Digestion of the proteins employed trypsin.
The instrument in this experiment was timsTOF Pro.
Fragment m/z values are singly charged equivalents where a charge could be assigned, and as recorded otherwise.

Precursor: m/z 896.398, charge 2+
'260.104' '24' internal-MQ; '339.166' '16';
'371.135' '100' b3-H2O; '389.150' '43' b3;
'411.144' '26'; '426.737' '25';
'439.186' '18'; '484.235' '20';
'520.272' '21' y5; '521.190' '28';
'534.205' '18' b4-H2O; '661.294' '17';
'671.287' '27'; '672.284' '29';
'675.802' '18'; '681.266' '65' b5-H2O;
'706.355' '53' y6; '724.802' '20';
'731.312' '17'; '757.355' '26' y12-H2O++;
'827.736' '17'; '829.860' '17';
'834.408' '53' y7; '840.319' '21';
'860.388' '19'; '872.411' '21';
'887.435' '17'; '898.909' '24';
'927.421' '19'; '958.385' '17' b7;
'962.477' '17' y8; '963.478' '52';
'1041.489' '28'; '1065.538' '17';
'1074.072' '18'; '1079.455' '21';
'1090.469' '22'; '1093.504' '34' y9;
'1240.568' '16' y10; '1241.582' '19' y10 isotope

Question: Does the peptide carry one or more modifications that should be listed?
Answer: Modifications to report: none.

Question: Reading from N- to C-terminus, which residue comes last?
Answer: K, that is, lysine.

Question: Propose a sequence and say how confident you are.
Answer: EMQYFMQQWTGTNK
Confidence: 99%

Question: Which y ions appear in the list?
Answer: y5, y6, y7, y8, y9 and y10.

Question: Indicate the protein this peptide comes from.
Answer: Microtubule-associated protein 1B (Map1b, P14873), residues 433 to 446.

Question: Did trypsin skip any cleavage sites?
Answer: No, none.